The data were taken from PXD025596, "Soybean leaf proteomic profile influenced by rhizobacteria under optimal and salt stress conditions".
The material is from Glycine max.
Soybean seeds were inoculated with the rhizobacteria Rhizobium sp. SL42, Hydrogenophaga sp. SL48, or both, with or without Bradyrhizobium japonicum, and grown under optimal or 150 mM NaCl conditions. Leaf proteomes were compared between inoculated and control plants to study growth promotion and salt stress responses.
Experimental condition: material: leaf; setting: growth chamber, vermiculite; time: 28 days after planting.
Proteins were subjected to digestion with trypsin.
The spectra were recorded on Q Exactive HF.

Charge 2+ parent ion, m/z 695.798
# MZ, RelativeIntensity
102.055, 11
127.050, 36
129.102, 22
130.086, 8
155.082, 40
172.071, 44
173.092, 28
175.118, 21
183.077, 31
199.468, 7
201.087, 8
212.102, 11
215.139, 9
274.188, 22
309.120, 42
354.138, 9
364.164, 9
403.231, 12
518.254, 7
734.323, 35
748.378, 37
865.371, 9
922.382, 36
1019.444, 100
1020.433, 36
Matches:
1) EAGNPGMTDDEVR (prob. 0.99)
Modified residues: none
Formula: C54H87N17O24S
Calculated monoisotopic mass: 1389.5831 Da
Order not fixed by the main ion series: E1-A2, G3-N4, T8-D9
Annotation:
| m/z | ion |
|---|---|
| 1019.444 | y9 |
| 172.071 | int. GN |
| 155.082 | int. PG |
| 922.382 | y8 |
| 734.323 | y6 |
| 183.077 | b2-H2O |
| 173.092 | a2 |
| 274.188 | y2 |
| 175.118 | y1 |
| 403.231 | y3 |
| 212.102 | int. NP |
| 102.055 | a1 |
| 865.371 | y7 |
| 354.138 | b4-H2O |
| 201.087 | b2 |
| 518.254 | y4 |